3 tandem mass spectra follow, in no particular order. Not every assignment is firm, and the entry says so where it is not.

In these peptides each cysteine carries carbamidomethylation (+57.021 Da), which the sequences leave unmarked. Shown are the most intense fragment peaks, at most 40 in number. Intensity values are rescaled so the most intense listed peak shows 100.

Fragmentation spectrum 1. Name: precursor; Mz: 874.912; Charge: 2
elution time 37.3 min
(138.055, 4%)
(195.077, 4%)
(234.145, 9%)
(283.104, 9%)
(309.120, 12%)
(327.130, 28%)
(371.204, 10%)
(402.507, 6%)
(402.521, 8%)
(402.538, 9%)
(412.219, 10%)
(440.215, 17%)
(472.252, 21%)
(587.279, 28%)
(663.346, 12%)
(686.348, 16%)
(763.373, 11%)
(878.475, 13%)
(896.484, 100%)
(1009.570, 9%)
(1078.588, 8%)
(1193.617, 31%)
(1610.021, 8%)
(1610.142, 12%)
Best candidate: ETNLDS[+79.9663]LPLVDTHSK
Match confidence: 99%
Fragment assignments: y2 (234.15), b3-18 (327.13), y3 (371.20), b4-18 (440.22), y4 (472.25), y5 (587.28), internal PLVDTH (663.35), y6 (686.35), y8-18 (878.48), y8 (896.48), y9 (1009.57), y10-98 (1078.59), y11-98 (1193.62)

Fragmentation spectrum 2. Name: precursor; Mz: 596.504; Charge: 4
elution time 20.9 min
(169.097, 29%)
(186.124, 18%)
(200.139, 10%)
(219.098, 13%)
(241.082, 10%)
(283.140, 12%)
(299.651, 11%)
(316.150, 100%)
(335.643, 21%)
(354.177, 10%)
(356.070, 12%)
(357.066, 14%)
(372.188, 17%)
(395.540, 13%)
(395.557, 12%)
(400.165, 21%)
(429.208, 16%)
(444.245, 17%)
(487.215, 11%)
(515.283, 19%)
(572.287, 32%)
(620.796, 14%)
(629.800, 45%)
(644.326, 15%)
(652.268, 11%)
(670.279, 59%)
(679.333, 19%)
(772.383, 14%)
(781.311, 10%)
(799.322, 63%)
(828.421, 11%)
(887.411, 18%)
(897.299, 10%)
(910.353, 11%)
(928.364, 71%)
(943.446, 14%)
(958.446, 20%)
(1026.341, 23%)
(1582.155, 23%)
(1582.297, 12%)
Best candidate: KGAGDGS[+79.9663]DEEVDGKADGAEAKPAE
Match confidence: 98%
Fragment assignments: b2-17 (169.10), b2 (186.12), internal KA (200.14), y2 (219.10), y3 (316.15), b8-98(2+) (335.64), internal DGKA (372.19), b9-98(2+) (400.17), b5 (429.21), y4 (444.25), y5 (515.28), y12(2+) (572.29), y13-18(2+) (620.80), y13(2+) (629.80), y6 (644.33), y19(3+) (652.27), b8-98 (670.28), y14(2+) (679.33), y8 (772.38), b9-98 (799.32), y9 (887.41), b9 (897.30), b10-98 (928.36), y10 (958.45), b10 (1026.34)

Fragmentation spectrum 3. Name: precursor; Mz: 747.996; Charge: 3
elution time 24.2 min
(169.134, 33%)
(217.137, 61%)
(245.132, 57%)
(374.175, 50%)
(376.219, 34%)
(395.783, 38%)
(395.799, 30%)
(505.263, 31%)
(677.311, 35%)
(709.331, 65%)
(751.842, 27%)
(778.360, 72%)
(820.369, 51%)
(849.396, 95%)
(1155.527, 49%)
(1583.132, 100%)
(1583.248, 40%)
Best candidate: LMELHGEGSSS[+79.9663]GKATGDETGAK
Match confidence: 30%
Alternatives: LMELHGEGSS[+79.9663]SGKATGDETGAK - 30%; LMELHGEGS[+79.9663]SSGKATGDETGAK - 25%
Fragment assignments (best match): a2 (217.14), b2 (245.13), b3 (374.18), y4 (376.22), y5 (505.26), y7 (677.31), y8 (778.36), b17-98(2+) (820.37), y9 (849.40)

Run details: Species: Homo sapiens. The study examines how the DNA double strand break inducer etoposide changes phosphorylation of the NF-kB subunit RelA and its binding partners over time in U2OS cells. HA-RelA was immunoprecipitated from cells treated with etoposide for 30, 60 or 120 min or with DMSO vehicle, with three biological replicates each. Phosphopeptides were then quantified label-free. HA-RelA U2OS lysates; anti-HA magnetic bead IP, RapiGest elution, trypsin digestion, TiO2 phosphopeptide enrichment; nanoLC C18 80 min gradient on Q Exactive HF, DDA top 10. Enzymatic digestion was performed using trypsin. Fragmentation: HCD; instrument: Q Exactive HF.